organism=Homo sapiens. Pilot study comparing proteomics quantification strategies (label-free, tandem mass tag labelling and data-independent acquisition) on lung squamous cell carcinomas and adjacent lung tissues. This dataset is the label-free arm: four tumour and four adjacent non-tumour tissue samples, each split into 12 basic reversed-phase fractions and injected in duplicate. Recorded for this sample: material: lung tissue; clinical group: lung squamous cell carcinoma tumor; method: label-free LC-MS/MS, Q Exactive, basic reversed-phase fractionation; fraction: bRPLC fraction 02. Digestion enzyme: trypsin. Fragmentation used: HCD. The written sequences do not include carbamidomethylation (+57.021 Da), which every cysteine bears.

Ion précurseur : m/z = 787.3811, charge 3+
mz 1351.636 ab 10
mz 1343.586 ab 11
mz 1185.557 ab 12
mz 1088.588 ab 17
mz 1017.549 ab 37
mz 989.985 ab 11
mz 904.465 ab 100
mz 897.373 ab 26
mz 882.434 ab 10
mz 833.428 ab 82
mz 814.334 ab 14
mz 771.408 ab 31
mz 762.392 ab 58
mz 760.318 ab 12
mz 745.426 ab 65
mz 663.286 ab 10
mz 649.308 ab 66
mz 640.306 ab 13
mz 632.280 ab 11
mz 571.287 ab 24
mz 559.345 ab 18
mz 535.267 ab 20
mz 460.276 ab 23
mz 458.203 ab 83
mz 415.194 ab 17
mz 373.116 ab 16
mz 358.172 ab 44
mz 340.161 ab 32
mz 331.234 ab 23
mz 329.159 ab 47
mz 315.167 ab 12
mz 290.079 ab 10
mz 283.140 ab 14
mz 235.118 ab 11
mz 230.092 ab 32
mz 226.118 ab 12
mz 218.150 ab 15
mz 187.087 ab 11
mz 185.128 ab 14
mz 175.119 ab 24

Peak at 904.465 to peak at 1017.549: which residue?
Peak-to-peak difference 113.084; matches leucine or isoleucine (L/I), residue mass 113.084.

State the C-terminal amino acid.
Arginine, i.e. R.

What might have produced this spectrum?
(+43.01)-DKAPGQLECETAIAALNSCLR
Assignment confidence: 0.99

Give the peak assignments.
{"y8": 904.465, "y7": 833.428, "y5": 649.308, "y6": 762.392, "b3": 358.172, "y9": 1017.549, "b3-H2O": 340.161, "y1": 175.119, "y4": 535.267, "y10": 1088.588, "PGQ internal": 283.140, "AI internal": 185.128, "b6": 640.306, "APG internal": 226.118, "LNS internal": 315.167, "y5-NH3": 632.280, "b12": 1343.586, "b8": 882.434, "b12-H2O(2+)": 663.286, "EC internal": 290.079}

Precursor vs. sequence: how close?
Referenced to the computed m/z of 787.3826, the error is -1.9 ppm.